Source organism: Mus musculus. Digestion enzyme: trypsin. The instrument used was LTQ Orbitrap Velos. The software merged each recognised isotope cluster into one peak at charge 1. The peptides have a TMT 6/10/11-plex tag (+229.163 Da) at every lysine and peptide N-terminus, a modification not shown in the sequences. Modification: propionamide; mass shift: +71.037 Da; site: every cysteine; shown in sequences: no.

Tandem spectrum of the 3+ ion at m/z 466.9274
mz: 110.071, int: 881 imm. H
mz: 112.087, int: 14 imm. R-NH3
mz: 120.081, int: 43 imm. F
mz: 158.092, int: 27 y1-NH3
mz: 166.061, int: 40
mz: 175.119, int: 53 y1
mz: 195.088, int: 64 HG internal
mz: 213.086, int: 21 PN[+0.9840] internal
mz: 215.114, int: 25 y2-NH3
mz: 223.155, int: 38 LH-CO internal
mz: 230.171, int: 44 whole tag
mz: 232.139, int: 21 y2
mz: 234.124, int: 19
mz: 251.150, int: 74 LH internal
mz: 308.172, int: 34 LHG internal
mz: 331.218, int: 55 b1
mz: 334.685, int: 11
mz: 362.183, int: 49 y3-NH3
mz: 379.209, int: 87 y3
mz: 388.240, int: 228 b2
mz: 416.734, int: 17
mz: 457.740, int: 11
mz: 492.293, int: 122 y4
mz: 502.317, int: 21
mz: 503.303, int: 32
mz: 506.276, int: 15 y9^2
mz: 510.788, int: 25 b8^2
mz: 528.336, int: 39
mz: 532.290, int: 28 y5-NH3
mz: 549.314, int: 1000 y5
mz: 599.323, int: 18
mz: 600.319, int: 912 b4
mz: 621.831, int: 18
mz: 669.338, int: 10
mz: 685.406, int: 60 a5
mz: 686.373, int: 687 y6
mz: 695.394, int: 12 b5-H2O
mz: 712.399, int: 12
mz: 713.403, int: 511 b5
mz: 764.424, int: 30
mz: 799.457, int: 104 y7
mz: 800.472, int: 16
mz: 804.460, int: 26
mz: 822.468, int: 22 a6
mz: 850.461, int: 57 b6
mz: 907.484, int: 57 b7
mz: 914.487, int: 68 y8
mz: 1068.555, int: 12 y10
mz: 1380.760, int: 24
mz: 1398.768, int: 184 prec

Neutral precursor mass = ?
1397.760 Da, obtained as 3 × (m/z − 1.00728).

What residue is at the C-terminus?
It is arginine (R).

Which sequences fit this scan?
TGPN[+0.9840]LHGLFGR
Confidence: 0.99

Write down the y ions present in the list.
y1, y2, y3, y4, y5, y6, y7, y8, y9 and y10.

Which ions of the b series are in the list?
b1, b2, b4, b5, b6, b7 and b8.